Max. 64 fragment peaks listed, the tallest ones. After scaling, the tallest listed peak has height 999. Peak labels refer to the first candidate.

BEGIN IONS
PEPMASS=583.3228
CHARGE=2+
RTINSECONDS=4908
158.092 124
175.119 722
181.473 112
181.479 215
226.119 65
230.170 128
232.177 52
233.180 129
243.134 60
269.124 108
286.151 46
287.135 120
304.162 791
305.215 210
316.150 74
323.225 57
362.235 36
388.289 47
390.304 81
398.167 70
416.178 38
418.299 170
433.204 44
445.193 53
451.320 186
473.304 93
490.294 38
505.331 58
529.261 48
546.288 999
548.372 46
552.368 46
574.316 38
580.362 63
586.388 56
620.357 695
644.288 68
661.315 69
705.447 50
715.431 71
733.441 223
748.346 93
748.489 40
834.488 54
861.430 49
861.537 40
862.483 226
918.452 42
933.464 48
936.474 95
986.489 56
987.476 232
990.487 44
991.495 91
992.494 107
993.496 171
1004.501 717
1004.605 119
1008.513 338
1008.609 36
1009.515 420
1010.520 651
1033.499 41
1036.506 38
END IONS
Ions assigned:
y4 546.288
y2 304.162
y1 175.119
b3 620.357
b5 862.483
b4 733.441
tag ion 305.215
b1 418.299
y1-NH3 158.092
y2-NH3 287.135
y6 748.346
a1 390.304
internal-SDL 316.150
b4-H2O 715.431
y5 661.315
y5-NH3 644.288
internal-LE 243.134
b2 505.331
a5 834.488
internal-SDLE 445.193
a4 705.447
y4-NH3 529.261
y2-H2O 286.151
y3 433.204
prec-H2O²⁺ 574.316
y3-NH3 416.178
Putative IDs:
  (+304.21)-ISDLEER | tentative
  (+304.21)-LSDIEER | tentative
  (+304.21)-LSDLEER | speculative
Mass alone cannot separate the I and L versions.

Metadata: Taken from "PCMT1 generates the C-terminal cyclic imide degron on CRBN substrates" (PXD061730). Organisms in this study: Homo sapiens and Mus musculus. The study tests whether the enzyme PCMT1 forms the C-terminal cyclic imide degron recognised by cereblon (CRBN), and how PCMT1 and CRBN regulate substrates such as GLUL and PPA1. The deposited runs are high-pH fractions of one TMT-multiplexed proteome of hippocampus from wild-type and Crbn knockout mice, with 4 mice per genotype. Urea lysis, reduction and alkylation, methanol-chloroform precipitation, Lys-C/trypsin digestion, TMTpro 16-plex labelling, high-pH reverse-phase fractionation into 20 pooled fractions, LC-MS/MS on an Orbitrap Eclipse. Conditions of this sample: run type: fraction series; material: hippocampus; tmt channels: wild type and Crbn knockout mice (4 each); fraction: 10. The proteins underwent trypsin digestion. These are HCD spectra acquired on Orbitrap Eclipse.